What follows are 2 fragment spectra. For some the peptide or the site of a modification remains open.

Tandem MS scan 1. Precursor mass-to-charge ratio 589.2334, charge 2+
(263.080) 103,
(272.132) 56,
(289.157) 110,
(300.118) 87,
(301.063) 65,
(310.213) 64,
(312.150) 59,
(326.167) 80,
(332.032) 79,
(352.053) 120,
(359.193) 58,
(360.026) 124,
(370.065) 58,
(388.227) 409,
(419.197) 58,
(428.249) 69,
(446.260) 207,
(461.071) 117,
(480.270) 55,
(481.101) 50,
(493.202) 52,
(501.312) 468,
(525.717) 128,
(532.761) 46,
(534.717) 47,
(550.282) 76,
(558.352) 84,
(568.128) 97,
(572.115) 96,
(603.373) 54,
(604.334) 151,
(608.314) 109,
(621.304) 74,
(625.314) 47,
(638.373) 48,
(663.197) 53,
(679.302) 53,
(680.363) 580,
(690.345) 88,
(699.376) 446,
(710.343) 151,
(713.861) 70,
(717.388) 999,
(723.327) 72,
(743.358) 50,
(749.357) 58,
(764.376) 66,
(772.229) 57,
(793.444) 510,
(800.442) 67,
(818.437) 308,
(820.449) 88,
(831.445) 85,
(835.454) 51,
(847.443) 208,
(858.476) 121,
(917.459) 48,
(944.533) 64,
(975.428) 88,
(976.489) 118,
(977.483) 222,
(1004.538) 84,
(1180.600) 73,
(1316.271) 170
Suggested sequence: unassigned

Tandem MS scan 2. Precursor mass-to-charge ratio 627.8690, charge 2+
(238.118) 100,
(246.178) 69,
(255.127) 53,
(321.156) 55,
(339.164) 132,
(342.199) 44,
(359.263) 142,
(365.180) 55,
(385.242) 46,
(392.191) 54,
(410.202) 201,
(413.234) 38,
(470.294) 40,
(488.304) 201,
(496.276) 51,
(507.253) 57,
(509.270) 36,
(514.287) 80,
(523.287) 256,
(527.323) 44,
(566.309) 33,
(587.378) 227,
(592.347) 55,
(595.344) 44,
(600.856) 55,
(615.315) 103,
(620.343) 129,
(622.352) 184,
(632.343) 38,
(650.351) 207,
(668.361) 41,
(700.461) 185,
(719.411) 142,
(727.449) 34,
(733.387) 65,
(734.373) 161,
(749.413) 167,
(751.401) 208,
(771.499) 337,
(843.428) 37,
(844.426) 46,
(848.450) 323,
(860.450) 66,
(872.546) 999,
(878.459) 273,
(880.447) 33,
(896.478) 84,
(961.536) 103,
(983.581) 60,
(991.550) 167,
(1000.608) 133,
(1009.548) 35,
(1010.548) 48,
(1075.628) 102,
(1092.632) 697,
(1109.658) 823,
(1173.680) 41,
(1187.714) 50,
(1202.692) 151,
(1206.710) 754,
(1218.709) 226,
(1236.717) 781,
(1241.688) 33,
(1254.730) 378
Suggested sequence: unknown

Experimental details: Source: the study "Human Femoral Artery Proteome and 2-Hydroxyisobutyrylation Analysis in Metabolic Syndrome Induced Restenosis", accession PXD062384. The sample was prepared from Homo sapiens. The study examines how metabolic syndrome relates to restenosis after stenting in peripheral arterial disease, profiling the proteome and lysine 2-hydroxyisobutyrylation (Khib) in human femoral artery tissue. Whole-proteome and Khib-modified peptide analyses were performed on restenotic vessels from patients with and without metabolic syndrome. Enzyme: trypsin. The peptides were measured on timsTOF Pro. Processing: isotope clusters collapsed and converted to charge 1; other peaks left as measured.